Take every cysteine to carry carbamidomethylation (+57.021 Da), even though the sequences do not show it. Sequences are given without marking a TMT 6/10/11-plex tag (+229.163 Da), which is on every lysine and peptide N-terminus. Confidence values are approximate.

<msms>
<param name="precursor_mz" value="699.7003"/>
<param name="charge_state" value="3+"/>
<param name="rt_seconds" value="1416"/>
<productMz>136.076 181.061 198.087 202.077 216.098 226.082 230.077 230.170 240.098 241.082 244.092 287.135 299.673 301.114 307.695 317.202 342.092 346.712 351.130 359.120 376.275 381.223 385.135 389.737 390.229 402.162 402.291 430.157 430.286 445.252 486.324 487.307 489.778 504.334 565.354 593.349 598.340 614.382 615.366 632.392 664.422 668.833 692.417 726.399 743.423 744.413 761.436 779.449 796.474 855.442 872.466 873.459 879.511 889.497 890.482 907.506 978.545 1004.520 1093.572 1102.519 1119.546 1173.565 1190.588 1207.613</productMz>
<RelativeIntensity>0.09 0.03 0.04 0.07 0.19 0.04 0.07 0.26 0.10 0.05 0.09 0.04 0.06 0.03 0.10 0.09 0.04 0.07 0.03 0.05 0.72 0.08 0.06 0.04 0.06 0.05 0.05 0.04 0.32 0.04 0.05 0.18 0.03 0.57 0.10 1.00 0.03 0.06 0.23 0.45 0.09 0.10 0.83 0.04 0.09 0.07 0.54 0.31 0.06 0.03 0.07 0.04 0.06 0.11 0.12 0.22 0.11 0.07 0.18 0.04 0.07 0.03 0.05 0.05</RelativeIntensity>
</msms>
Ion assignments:
ion	m/z
immonium Y	136.076
int SQ-H2O	198.087
int SQ	216.098
int NE-H2O	226.082
int DN	230.077
tag ion	230.170
int NE	244.092
int SQA	287.135
int ADN	301.114
b1	317.202
int DNE	359.120
y1	376.275
y4(2+)	381.223
int SQAD	402.162
a2	402.291
int ADNE	430.157
b2	430.286
y2-H2O	486.324
y2-NH3	487.307
y2	504.334
a3	565.354
b3	593.349
y3-H2O	614.382
y3-NH3	615.366
y3	632.392
a4	664.422
b4	692.417
y4-H2O	743.423
y4-NH3	744.413
y4	761.436
b5	779.449
y5-H2O	872.466
y5-NH3	873.459
a6	879.511
b6-H2O	889.497
y5	890.482
b6	907.506
b7	978.545
y6	1004.520
b8	1093.572
y7-NH3	1102.519
y7	1119.546
y8-NH3	1173.565
y8	1190.588
b9	1207.613
Putative IDs: {"SLYVSQADNEEQQK": "high"}
Modified residues: only the fixed ones
Molecular formula: C84[13C]8H147N21[15N]2O32
Monoisotopic mass: 2096.0792 Da
Matched intensity: 89%
From protein: Alpha/beta hydrolase (EU348_07120, A0A411DL30)
Observed mass: 2096.079 Da

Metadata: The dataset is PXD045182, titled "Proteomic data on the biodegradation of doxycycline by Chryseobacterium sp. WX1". The sample is from Chryseobacterium sp. P567. Recorded for this sample: strain: WX1; material: cells; time: 24 h; medium: doxycycline degradation medium. Digestion protease: trypsin. Spectra were recorded on Orbitrap Exploris 480 using HCD fragmentation.